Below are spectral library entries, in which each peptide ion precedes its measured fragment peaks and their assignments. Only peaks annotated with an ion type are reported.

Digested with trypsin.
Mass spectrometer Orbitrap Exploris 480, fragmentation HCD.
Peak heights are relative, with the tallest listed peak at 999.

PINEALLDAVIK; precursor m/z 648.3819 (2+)
1198.701   70 = y11
1085.617   349 = y10
1068.593   29 = y10-NH3
971.575   87 = y9
953.565   14 = y9-H2O
937.497   43 = b9
920.474   16 = b9-NH3
866.460   53 = b8
842.533   150 = y8
771.496   126 = y7
751.433   19 = b7
658.412   118 = y6
639.868   18 = precursor-NH3++
638.348   64 = b6
621.320   18 = b6-NH3
610.354   15 = a6
545.328   86 = y5
525.266   81 = b5
508.240   19 = b5-NH3
497.271   18 = a5
454.228   92 = b4
430.301   121 = y4
428.212   76 = internal INEA
426.234   29 = a4
413.239   42 = internal ALLD
399.222   44 = internal LDAV
359.264   42 = y3
357.176   19 = internal INE
342.203   20 = internal LLD
325.186   145 = b3
315.129   105 = internal NEA
300.154   27 = internal LDA
297.119   21 = internal NEA-H2O
286.139   26 = internal DAV
260.196   136 = y2
244.092   85 = internal NE
242.185   17 = y2-H2O
229.117   18 = internal LD
228.134   28 = internal IN
226.082   23 = internal NE-H2O
216.097   20 = internal NE-CO
211.143   235 = b2
183.149   999 = a2
147.113   147 = y1
130.086   81 = y1-NH3
129.102   85 = y1-H2O
Confidence: 99%

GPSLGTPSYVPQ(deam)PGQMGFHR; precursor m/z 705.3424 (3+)
1254.601   64 = y11
1155.538   999 = y10
1058.486   78 = y9
959.488   84 = b10
941.476   123 = b10-H2O
929.441   908 = y8
912.420   64 = y8-NH3
860.414   97 = b9
842.405   138 = b9-H2O
832.391   200 = y7
775.367   90 = y6
697.346   74 = b8
679.345   98 = b8-H2O
647.309   148 = y5
578.274   124 = y10++
516.269   166 = y4
513.270   50 = b6
495.256   99 = b6-H2O
465.224   519 = y8++
447.225   142 = internal PSYV
348.155   232 = internal PSY
337.188   59 = b4-H2O
330.145   103 = internal PSY-H2O
283.140   97 = internal PGQ
242.114   171 = b3
227.102   236 = internal PQ(deam)
224.103   117 = b3-H2O
199.108   188 = internal TP
186.087   174 = internal GQ
185.092   112 = internal PS
175.119   183 = y1
171.113   47 = internal LG
167.081   52 = internal PS-H2O
155.082   177 = b2
143.118   56 = internal LG-CO
136.076   412 = imm Y
127.087   152 = a2
120.081   114 = imm F
Confidence: 99%

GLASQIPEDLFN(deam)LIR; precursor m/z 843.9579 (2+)
1117.591   999 = y9
1020.544   178 = y8
873.487   120 = y7-H2O
776.475   111 = y6
516.318   94 = y4
401.287   373 = y3
288.204   98 = y2
271.177   152 = y2-NH3
242.150   168 = b3
175.119   804 = y1
171.113   259 = b2
158.092   119 = y1-NH3
143.118   316 = a2
120.081   642 = imm F
Confidence: 99%